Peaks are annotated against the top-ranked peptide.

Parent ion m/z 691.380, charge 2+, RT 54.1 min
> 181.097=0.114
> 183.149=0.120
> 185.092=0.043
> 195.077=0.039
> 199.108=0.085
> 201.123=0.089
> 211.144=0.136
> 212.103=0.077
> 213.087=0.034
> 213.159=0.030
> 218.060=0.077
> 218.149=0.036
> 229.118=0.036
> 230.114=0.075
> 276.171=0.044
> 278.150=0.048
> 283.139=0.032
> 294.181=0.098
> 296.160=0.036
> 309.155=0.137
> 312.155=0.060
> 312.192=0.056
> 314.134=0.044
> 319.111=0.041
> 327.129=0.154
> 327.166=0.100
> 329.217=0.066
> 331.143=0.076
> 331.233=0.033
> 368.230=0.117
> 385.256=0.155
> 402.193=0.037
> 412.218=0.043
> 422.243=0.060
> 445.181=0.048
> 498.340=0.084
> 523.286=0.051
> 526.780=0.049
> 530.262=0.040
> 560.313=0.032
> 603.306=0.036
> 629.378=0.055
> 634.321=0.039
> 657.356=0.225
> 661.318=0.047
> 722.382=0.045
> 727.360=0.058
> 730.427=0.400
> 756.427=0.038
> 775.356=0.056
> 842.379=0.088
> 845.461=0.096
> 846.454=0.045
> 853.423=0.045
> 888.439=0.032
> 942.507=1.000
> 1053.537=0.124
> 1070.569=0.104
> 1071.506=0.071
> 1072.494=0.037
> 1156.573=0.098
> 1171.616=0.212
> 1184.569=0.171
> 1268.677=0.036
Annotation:
* 385.256 = y3
* 498.340 = y4
* 629.378 = y5
* 730.427 = y6
* 845.461 = y7
* 942.507 = y8
* 1070.569 = y9
* 1171.616 = y10
* 1268.677 = y11
* 211.144 = b2
* 312.192 = b3
* 368.230 = y3-NH3
* 1053.537 = y9-NH3
* 526.780 = y9-H2O++
* 294.181 = b3-H2O
* 422.243 = b4-H2O
* 634.321 = b6-H2O
* 183.149 = a2
* 181.097 = int. PT-H2O
* 185.092 = int. PD-CO
* 199.108 = int. PT
* 212.103 = int. TQ-H2O
* 213.087 = int. PD
* 230.114 = int. TQ
* 309.155 = int. PTQ-H2O
* 314.134 = int. PDT
* 327.166 = int. PTQ
Candidates: {"LPTQPDTMLPLR": 0.99}
PTMs: none | Chemical formula: C61H104N16O18S | Share of listed intensity explained: 62% | Bonds covered: 9 of 11 | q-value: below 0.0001 | From protein: Leucine-rich repeat protein (LRRP) (LMXM_17_0900, E9AR63)
Probable co-eluting peptide: MNRPLDDAASLHYPSIQMAQTGAFK [z=4] - b3 402.193, y5 523.286, y7 722.382, b6 727.360, b7 842.379, y8 853.423, b11 1184.569

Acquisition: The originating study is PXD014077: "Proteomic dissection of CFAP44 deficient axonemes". organism=Leishmania mexicana MHOM/GT/2001/U1103. Conditions of this sample: strain: MHOM/GT/2001/U1103 Cas9 T7; material: flagellar skeletons (axonemes) of promastigotes; genotype: parental (Cas9 T7); extract: detergent- and salt-insoluble flagellar skeleton fraction. Enzyme used for proteolysis: trypsin. The peptide ions were fragmented by HCD; the mass spectrometer was Q Exactive.